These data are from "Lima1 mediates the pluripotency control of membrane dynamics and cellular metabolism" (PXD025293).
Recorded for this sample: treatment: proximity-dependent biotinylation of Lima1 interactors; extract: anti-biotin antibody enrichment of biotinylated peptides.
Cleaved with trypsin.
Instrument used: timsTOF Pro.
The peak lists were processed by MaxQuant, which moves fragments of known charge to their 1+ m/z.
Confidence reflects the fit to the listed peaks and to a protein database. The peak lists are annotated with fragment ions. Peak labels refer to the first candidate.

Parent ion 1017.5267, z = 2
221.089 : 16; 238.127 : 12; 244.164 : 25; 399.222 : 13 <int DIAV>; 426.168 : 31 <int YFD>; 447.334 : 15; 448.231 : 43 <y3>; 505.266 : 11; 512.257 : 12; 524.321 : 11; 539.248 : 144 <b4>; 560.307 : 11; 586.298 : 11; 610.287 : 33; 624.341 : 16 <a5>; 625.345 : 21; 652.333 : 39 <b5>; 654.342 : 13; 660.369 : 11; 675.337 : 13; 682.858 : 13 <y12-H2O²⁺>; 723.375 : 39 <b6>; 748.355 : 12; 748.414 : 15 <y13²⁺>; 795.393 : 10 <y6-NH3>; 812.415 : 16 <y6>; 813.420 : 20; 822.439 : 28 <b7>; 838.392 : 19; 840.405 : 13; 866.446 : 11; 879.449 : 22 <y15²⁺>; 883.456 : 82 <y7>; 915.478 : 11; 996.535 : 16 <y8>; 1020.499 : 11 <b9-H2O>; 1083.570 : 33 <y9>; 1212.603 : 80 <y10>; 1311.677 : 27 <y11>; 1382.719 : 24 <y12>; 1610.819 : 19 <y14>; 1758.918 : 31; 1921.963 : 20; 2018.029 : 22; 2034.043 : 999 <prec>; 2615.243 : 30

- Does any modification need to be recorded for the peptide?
  Yes. The peptide carries the following: carbamidomethylation on C15.

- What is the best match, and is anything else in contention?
  IYFDIAVESLAQVHC(+57.02)LR
Confidence in the match: 99%

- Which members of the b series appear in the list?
  b4, b5, b6 and b7.

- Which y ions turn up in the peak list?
  y3, y6, y7, y8, y9, y10, y11, y12, y13, y14 and y15.

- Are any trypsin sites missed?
  Missed cleavages: none.